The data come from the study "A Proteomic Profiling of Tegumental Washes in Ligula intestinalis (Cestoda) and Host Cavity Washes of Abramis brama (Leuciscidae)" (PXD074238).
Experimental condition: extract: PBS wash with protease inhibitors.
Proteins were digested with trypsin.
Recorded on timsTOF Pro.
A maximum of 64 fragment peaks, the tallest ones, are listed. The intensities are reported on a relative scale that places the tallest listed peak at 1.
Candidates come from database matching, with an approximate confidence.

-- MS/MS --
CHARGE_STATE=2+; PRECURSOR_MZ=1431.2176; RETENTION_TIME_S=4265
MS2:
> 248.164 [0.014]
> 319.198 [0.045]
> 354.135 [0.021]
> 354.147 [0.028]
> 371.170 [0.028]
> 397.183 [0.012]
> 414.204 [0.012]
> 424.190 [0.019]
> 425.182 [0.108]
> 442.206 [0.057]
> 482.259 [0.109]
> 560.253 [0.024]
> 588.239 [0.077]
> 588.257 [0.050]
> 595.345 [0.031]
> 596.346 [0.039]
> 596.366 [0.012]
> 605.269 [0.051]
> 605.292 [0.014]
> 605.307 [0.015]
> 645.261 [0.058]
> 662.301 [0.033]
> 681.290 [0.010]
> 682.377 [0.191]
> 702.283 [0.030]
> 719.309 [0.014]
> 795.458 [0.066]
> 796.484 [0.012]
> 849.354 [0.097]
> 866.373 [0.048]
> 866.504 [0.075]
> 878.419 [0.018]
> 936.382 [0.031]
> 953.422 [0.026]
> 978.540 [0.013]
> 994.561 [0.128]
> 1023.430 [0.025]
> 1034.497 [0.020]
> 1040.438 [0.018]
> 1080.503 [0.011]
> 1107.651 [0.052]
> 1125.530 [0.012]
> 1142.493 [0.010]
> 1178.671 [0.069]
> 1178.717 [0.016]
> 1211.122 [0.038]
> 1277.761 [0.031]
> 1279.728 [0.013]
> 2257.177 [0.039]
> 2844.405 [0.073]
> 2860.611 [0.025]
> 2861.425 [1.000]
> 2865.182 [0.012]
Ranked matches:
1. QQNAYGGFSSTQDTVVALQALSLYATK (prob. 0.99)
Chemical formula: C126H197N33O43
Cleavages seen: 19 of 26
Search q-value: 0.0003
Fragment annotation:
248.16  y2
319.20  y3
482.26  y4
595.35  y5
682.38  y6
795.46  y7
866.50  y8
994.56  y9
1107.65  y10
1178.67  y11
1277.76  y12
2257.18  y22
371.17  b3
442.21  b4
605.27  b5
662.30  b6
719.31  b7
866.37  b8
953.42  b9
1040.44  b10
354.14  b3-NH3
424.19  b4-H2O
425.18  b4-NH3
588.24  b5-NH3
645.26  b6-NH3
702.28  b7-NH3
849.35  b8-NH3
936.38  b9-NH3
1023.43  b10-NH3
2861.43  precursor